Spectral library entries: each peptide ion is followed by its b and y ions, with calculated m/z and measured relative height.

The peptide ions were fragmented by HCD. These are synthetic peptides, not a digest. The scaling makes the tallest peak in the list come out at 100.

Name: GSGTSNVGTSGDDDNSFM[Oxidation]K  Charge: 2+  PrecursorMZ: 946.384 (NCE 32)
202.082: 11 b3+
294.148: 17 y2+
303.130: 9 b4+
441.217: 18 y3+
504.205: 7 b6+
528.249: 19 y4+
603.273: 16 b7+
642.292: 22 y5+
757.319: 10 y6+
872.345: 16 y7+
987.372: 8 y8+
1044.394: 22 y9+
1131.426: 24 y10+
1232.474: 16 y11+
1289.495: 100 y12+
1388.563: 20 y13+

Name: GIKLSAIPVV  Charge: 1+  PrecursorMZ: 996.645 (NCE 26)
314.207: 4 y3+
412.292: 5 b4+
427.292: 3 y4+
499.324: 3 b5+
570.361: 19 b6+
683.445: 100 b7+
780.498: 2 b8+
826.540: 1 y8+
879.566: 6 b9+

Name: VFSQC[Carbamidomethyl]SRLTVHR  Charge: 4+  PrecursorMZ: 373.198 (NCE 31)
156.593: 2 y2++
175.119: 43 y1+
247.144: 3 b2+
312.178: 12 y2+
391.243: 2 y6++
411.246: 10 y3+
434.759: 25 y7++
512.294: 9 y4+
514.775: 83 y8++
578.804: 50 y9++
622.320: 100 y10++
625.378: 3 y5+